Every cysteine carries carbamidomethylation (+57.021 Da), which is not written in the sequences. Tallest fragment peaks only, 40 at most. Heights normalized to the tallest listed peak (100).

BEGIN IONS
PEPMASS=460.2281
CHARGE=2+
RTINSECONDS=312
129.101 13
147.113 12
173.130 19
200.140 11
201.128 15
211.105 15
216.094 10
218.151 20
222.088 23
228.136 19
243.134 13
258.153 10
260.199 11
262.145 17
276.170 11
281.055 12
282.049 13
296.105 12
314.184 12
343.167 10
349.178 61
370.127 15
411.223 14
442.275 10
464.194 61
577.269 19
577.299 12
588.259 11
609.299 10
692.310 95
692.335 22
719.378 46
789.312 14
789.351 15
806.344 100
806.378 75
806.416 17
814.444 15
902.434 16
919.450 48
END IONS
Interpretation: LNDLDSDK, probability 0.99
Calculated mass: 918.4294 Da; Error: +13.3 ppm; Explained intensity: 45%; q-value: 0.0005; Protein's organism: Strongyloides stercoralis
Peak labels: {"129.101": "y1-H2O", "147.113": "y1", "200.140": "a2", "211.105": "b2-NH3", "228.136": "b2", "262.145": "y2", "343.167": "b3", "349.178": "y3", "464.194": "y4", "692.310": "y6", "789.312": "y7-NH3", "806.344": "y7"}

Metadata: Source species: Strongyloides stercoralis. The sample: material: infective third-stage larvae (iL3); time: 3 days agar plate culture; extract: RapiGest SF in TEAB lysate, tryptic digest. Proteins were cut into peptides with trypsin. Source instrument: TripleTOF 5600.